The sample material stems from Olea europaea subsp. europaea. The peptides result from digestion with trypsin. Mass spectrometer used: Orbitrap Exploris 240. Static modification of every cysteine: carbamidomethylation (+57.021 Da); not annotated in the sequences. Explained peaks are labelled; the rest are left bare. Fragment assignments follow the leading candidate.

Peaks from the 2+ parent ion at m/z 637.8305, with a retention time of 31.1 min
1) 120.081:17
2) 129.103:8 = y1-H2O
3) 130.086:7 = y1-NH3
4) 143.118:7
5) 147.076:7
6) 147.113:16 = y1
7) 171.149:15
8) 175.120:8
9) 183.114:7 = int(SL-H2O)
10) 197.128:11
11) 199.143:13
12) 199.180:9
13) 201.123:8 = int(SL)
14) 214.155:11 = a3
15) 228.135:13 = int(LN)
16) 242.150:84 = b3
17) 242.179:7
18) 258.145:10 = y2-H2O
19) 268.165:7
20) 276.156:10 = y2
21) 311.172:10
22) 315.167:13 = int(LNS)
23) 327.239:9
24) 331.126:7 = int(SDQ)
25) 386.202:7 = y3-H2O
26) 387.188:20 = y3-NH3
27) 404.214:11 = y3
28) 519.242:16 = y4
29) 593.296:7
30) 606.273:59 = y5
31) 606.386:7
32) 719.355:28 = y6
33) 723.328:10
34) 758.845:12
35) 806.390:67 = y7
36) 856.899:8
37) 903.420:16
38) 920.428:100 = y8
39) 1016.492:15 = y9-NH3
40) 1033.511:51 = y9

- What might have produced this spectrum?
  AGILNSLSDQEK (confidence 99%)